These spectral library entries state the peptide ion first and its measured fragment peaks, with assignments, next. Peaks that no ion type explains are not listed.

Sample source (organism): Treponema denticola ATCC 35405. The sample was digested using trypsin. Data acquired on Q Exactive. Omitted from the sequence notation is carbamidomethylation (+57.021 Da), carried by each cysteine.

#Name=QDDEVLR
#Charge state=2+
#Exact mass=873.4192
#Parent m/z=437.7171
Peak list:
158.093/25.27 "y1-NH3"
175.119/100.00 "y1"
201.123/26.51 "internal EV-CO"
226.082/8.83 "b2-H2O"
227.066/14.40 "b2-NH3"
229.118/10.10 "internal EV"
231.061/6.04 "internal DD"
244.093/9.12 "b2"
245.077/10.53 "internal DE"
271.177/19.12 "y2-NH3"
288.203/83.35 "y2"
341.110/7.30 "b3-H2O"
342.094/9.93 "b3-NH3"
359.120/9.23 "b3"
387.272/26.83 "y3"
428.711/17.42 "precursor-H2O++"
470.151/7.17 "b4-H2O"
498.306/12.84 "y4-H2O"
516.315/15.56 "y4"
631.340/13.98 "y5"
746.370/9.20 "y6"
P(correct): 99%

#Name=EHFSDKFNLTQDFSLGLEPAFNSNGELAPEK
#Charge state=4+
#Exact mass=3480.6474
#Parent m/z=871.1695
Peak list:
120.081/64.26 "immonium F"
129.102/18.37 "y1-H2O"
130.086/9.77 "y1-NH3"
141.102/31.62 "internal PA-CO"
143.118/14.58 "internal LG-CO"
147.113/22.00 "y1"
169.097/43.09 "internal PA"
171.113/11.07 "internal LG"
173.128/5.66 "internal SL-CO"
199.108/12.66 "internal EP-CO"
201.123/5.73 "internal SL"
202.082/6.04 "internal NS"
217.098/6.09 "internal FS-H2O"
227.102/24.16 "internal EP"
228.134/5.06 "internal NL"
230.113/9.09 "internal TQ"
235.108/10.38 "internal FS"
243.132/6.18 "internal LE"
244.093/8.36 "internal QD"
249.098/36.13 "b2-H2O"
258.144/16.97 "y2-H2O"
262.118/10.75 "internal FN"
267.108/46.09 "b2"
276.155/11.04 "y2"
300.155/11.14 "internal GLE"
316.166/10.35 "internal PAF"
332.125/5.90 "internal FSD-H2O"
345.140/13.49 "internal TQD"
350.134/5.14 "internal FSD"
355.198/7.21 "y3-H2O"
373.208/100.00 "y3"
396.165/8.06 "b3-H2O"
414.176/20.40 "b3"
430.209/10.85 "internal PAFN"
444.245/31.79 "y4"
557.330/10.12 "y5"
598.225/7.74 "b5-H2O"
616.232/5.97 "b5"
687.338/9.94 "y13++"
722.828/8.31 "b12-H2O++"
731.833/10.47 "b12++"
743.394/10.62 "y7"
839.878/8.23 "b14-H2O++"
848.884/5.09 "b14++"
857.435/8.94 "y8"
873.391/5.07 "b7-H2O"
933.937/5.58 "b16++"
944.468/11.69 "y9"
1058.510/13.56 "y10"
1205.579/9.98 "y11"
1373.669/11.45 "y13"
P(correct): 99%

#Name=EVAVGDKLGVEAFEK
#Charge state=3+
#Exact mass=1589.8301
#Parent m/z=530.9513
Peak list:
120.081/27.76 "immonium F"
129.102/100.00 "y1-H2O"
130.086/16.66 "y1-NH3"
143.118/44.14 "internal VA-CO"
147.113/28.83 "y1"
157.097/8.89 "internal VG"
171.113/15.05 "internal VA"
201.123/76.22 "a2"
211.108/9.37 "b2-H2O"
219.113/4.84 "internal AF"
229.118/15.53 "b2"
244.129/6.91 "internal DK"
258.145/20.81 "y2-H2O"
272.160/3.43 "a3"
276.156/14.04 "y2"
277.118/5.58 "internal FE"
282.145/9.87 "b3-H2O"
286.139/6.86 "internal GVE"
300.156/6.16 "b3"
301.152/6.60 "internal GDK"
357.177/8.29 "internal GVEA"
414.235/14.44 "internal GDKL"
423.225/15.88 "y3"
476.250/3.50 "y4-H2O"
494.261/18.43 "y4"
510.790/4.11 "y9++"
596.814/6.10 "y11++"
605.291/5.25 "y5-H2O"
623.303/12.04 "y5"
722.372/6.51 "y6"
779.394/41.85 "y7"
892.479/19.49 "y8"
1020.574/4.32 "y9"
1192.611/3.42 "y11"
P(correct): 99%

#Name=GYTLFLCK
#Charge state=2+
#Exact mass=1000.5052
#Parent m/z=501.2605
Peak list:
120.081/38.75 "immonium F"
129.102/61.08 "y1-H2O"
130.086/18.87 "y1-NH3"
133.043/8.53 "immonium C(cam)"
136.076/100.00 "immonium Y"
147.113/29.32 "y1"
187.144/19.25 "internal TL-CO"
193.097/51.90 "a2"
197.128/6.56 "internal TL-H2O"
215.139/18.13 "internal TL"
221.092/10.41 "b2"
233.165/9.41 "internal LF-CO"
261.160/8.37 "internal LF"
274.124/5.37 "internal LC"
289.133/8.14 "y2-H2O"
290.114/15.54 "y2-NH3"
304.129/7.15 "b3-H2O"
307.143/37.35 "y2"
322.140/3.96 "b3"
362.208/6.76 "internal TLF"
420.228/11.28 "y3"
567.297/12.56 "y4"
680.377/3.76 "y5"
781.429/3.77 "y6"
P(correct): 99%